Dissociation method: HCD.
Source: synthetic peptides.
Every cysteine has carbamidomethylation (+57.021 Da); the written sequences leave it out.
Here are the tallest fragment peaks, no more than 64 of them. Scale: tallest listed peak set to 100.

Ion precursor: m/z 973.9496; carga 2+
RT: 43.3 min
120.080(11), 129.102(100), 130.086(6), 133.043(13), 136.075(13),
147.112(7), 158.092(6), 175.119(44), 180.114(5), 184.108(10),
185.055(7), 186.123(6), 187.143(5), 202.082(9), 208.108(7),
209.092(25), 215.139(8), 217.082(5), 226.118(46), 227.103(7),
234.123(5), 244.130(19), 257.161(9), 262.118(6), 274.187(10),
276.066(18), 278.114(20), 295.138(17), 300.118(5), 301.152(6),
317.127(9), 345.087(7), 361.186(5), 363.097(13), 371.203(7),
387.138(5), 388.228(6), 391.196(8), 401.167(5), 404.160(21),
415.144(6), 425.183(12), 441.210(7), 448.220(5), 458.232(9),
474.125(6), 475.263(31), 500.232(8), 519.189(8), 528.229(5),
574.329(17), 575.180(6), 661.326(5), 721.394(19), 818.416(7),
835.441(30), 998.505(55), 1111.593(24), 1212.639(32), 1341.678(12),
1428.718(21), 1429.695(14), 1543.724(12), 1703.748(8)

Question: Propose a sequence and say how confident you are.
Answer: DKCDSETLYNFVSNVR, 0.99

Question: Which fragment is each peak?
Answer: 120.080 is imm F | 133.043 is imm C(cam) | 136.075 is imm Y | 158.092 is y1-NH3+ | 175.119 is y1+ | 187.143 is internal TL-CO | 202.082 is internal SN | 215.139 is internal TL | 217.082 is internal SE | 226.118 is b2-H2O+ | 227.103 is b2-NH3+ | 234.123 is internal NF-CO | 244.130 is b2+ | 257.161 is y2-NH3+ | 262.118 is internal NF | 274.187 is y2+ | 276.066 is internal CD | 278.114 is internal YN | 301.152 is internal VSN | 345.087 is internal CDS-H2O | 361.186 is internal NFV | 363.097 is internal CDS | 371.203 is y3-NH3+ | 387.138 is b3-NH3+ | 388.228 is y3+ | 391.196 is internal LYN | 404.160 is b3+ | 425.183 is internal YNF | 448.220 is internal NFVS | 458.232 is y4-NH3+ | 475.263 is y4+ | 519.189 is b4+ | 574.329 is y5+ | 721.394 is y6+ | 818.416 is y7-NH3+ | 835.441 is y7+ | 998.505 is y8+ | 1111.593 is y9+ | 1212.639 is y10+ | 1341.678 is y11+ | 1428.718 is y12+ | 1543.724 is y13+ | 1703.748 is y14+

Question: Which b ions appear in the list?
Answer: b2, b3 and b4.

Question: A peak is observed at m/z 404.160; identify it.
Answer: It is b3+ at m/z 404.160: the first 3 residues (DKC), charge 1+.

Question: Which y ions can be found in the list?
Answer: y1, y2, y3, y4, y5, y6, y7, y8, y9, y10, y11, y12, y13 and y14.

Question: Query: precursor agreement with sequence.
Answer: The mass error is +0.3 ppm, as the calculated m/z is 973.9493.